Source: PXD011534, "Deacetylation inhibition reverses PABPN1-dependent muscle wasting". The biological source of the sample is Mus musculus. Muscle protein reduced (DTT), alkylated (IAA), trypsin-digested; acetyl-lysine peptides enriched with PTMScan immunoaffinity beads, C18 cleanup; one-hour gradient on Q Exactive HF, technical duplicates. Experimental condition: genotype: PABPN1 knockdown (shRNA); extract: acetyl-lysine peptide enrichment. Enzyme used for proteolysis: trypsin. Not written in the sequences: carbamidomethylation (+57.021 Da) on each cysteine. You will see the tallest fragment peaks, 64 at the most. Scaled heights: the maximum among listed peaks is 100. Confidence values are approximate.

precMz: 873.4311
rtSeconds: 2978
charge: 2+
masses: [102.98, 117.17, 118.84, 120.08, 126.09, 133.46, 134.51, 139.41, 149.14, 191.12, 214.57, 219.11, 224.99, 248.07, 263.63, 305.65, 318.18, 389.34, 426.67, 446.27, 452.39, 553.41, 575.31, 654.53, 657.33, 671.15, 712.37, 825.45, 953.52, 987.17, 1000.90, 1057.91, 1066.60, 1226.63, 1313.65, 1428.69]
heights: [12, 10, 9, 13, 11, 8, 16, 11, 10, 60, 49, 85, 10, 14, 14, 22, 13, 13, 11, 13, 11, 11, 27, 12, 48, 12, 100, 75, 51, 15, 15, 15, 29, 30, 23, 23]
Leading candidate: AFVDSCLQLHETK(ac)R [0.99]
PTMs: acetylation on K13 | Elemental formula: C75H120N22O24S | Precursor mass error: -5.2 ppm | Bond coverage: 10 of 13 | Residues whose order the peaks leave open: A1-F2, T12-R14
Assignments: 446.27: y3+; 575.31: y4+; 712.37: y5+; 825.45: y6+; 953.52: y7+; 1066.60: y8+; 1226.63: y9+; 1313.65: y10+; 657.33: y10++; 1428.69: y11+; 219.11: b2+; 318.18: b3+; 191.12: a2+; 248.07: internal-SC; 120.08: imm. F; 126.09: imm. K(ac)-NH3